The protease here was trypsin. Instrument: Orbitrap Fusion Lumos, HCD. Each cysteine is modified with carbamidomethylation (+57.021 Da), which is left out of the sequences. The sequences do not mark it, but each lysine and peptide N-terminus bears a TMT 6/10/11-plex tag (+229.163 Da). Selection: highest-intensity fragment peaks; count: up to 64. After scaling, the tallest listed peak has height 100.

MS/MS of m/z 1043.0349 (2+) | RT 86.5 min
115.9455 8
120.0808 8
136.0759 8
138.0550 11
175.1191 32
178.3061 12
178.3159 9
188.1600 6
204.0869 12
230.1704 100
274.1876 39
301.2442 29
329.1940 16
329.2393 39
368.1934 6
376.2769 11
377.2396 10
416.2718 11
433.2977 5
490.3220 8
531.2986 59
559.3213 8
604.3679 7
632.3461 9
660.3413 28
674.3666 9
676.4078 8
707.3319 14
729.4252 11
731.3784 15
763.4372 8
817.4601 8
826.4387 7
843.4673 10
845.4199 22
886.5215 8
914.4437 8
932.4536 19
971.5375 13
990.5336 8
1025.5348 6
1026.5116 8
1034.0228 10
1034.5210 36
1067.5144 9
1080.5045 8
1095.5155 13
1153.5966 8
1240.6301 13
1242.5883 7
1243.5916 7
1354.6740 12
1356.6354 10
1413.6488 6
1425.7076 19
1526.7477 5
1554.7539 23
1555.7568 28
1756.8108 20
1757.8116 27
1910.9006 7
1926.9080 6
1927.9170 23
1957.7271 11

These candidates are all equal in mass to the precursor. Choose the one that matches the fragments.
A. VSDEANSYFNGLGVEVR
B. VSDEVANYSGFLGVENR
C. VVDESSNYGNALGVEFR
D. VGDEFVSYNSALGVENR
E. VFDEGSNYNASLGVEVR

VSDEANSYFNGLGVEVR, labeled A.

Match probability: 0.90
Annotation: y1+ = 175.12 | y2+ = 274.19 | y5+ = 559.32 | y7+ = 729.43 | y8+ = 843.47 | y9+ = 990.53 | y10+ = 1153.60 | y11+ = 1240.63 | y12+ = 1354.67 | y13+ = 1425.71 | y14+ = 1554.75 | y16+ = 1756.81 | b1+ = 329.24 | b2+ = 416.27 | b3+ = 531.30 | b4+ = 660.34 | b5+ = 731.38 | b6+ = 845.42 | b7+ = 932.45 | b8+ = 1095.52 | b9+ = 1242.59 | b10+ = 1356.64 | b11+ = 1413.65 | b12+ = 1526.75 | y8-NH3+ = 826.44 | b7-H2O+ = 914.44 | a1+ = 301.24 | a4+ = 632.35 | a8+ = 1067.51 | prec-H2O++ = 1034.02 | prec-NH3++ = 1034.52 | imm F = 120.08 | imm Y = 136.08 | tag ion = 230.17 | b9+ M+1 = 1243.59 | y14+ M+1 = 1555.76 | y16+ M+1 = 1757.81